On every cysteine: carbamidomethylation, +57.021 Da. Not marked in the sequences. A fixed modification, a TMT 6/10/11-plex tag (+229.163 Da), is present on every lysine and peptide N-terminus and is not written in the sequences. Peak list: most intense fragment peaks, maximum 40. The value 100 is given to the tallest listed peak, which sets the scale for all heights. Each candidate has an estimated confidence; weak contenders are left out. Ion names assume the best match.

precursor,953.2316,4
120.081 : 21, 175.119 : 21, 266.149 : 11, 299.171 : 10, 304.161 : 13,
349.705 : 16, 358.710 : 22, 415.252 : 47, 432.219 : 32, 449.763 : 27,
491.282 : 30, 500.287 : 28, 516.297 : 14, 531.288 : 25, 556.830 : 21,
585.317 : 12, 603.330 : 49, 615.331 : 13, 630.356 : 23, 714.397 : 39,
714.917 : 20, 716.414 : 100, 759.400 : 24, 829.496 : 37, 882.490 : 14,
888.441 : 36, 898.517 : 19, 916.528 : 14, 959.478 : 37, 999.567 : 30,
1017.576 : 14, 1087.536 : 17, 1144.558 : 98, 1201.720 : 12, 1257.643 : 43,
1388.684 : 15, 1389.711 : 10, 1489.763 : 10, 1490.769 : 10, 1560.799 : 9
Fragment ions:
120.081,imm F
175.119,y(1)
266.149,y(4)^2
299.171,int LAN
304.161,y(2)
415.252,int ILST
432.219,y(3)
516.297,b(4)
531.288,y(4)
585.317,b(5)-H2O
603.330,b(5)
630.356,y(5)
716.414,b(6)
759.400,y(6)
829.496,b(7)
888.441,y(7)
898.517,b(8)-H2O
916.528,b(8)
959.478,y(8)
999.567,b(9)-H2O
1017.576,b(9)
1087.536,y(9)
1144.558,y(10)
1257.643,y(11)
1388.684,y(12)
Candidates, best first:
1) ASGASILSTLANLEGEETFEATMLGQAEEVVQER	confident
Elemental formula: C159[13C]4H266N41[15N]O60S | Explained intensity: 73% | Bonds covered: 18 of 33 | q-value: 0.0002 | Species: Rattus norvegicus | Precursor neutral mass: 3808.897 Da

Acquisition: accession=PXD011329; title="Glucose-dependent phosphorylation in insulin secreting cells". The sample was obtained from Rattus norvegicus. Experimental condition: strain: INS-1E; material: cell lysate; medium: Krebs-Ringer bicarbonate HEPES buffer; extract: TiO2 phosphopeptide-enriched; multiplexed conditions: high glucose 16.7 mM and low glucose 2.5 mM at 5, 30 and 60 min. Enzyme used for proteolysis: trypsin. Data acquired on LTQ Orbitrap Elite.